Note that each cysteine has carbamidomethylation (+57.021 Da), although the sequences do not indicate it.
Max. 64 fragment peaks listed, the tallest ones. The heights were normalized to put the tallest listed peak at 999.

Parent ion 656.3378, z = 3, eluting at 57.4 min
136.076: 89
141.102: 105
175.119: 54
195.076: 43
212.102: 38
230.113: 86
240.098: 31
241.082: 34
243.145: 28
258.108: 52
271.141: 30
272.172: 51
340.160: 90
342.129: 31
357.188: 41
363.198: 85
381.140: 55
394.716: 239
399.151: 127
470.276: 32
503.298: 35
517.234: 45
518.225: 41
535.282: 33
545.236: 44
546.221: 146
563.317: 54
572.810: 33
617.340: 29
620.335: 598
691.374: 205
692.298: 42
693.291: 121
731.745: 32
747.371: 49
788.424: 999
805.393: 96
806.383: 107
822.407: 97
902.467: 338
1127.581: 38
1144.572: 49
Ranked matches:
- QETGFFLK[+114.0429]NPAGSITSR | 0.99
Molecular formula: C86H135N25O28
Matched intensity: 81%
Bonds covered: 9 of 16
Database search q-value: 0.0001
Source protein: Antigen peptide transporter 1 (Tap1, P21958)
Taxon: Mus musculus
Observed mass: 1965.992 Da
Residues whose order the peaks leave open: Q1-E2, T3-L7, S13-I14, T15-S16
Peak identities:
y1	175.119
NP internal	212.102
a2	230.113
b2-18	240.098
b2-17	241.082
b2	258.108
NPAG internal	340.160
b3-17	342.129
K[+114.0429]N internal	357.188
y3	363.198
y8^2	394.716
b4-17	399.151
FLK[+114.0429] internal	503.298
b5-18	545.236
b5-17	546.221
y5	563.317
y10^2	572.810
FLK[+114.0429]N internal	617.340
y6	620.335
y7	691.374
b6-18	692.298
b6-17	693.291
y8	788.424
b7-18	805.393
y9	902.467
y10-17	1127.581

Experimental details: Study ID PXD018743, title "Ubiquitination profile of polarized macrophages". Origin (species): Mus musculus. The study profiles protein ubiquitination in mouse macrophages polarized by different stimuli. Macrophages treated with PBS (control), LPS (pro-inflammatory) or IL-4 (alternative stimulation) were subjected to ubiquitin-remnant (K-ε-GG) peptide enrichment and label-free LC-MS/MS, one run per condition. Experimental condition: material: macrophages; treatment: lipopolysaccharide; extract: K-ε-GG ubiquitin remnant peptide enrichment. Enzyme used for proteolysis: trypsin. The instrument in this experiment was Q Exactive; ions were fragmented by HCD.